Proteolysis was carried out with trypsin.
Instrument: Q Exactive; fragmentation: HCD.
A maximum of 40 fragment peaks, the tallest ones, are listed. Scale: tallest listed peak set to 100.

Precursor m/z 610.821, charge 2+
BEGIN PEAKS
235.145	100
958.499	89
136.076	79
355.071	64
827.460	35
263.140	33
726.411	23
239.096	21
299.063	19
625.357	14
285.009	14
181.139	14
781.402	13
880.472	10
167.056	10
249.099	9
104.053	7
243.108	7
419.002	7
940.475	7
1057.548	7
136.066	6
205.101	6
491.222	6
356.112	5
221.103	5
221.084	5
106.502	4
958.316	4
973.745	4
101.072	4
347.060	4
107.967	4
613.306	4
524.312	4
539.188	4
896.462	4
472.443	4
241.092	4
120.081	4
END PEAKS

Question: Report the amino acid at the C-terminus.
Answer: That is arginine (R).

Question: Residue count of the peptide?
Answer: The peptide is 10 residues long.

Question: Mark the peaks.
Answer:
181.14 y1+
524.31 y4+
625.36 y5+
726.41 y6+
827.46 y7+
958.50 y8+
263.14 b2+
235.15 a2+
104.05 Imm-M
136.08 Imm-Y

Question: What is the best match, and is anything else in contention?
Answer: YVMTTTTLER(+6)
Reliability: 99%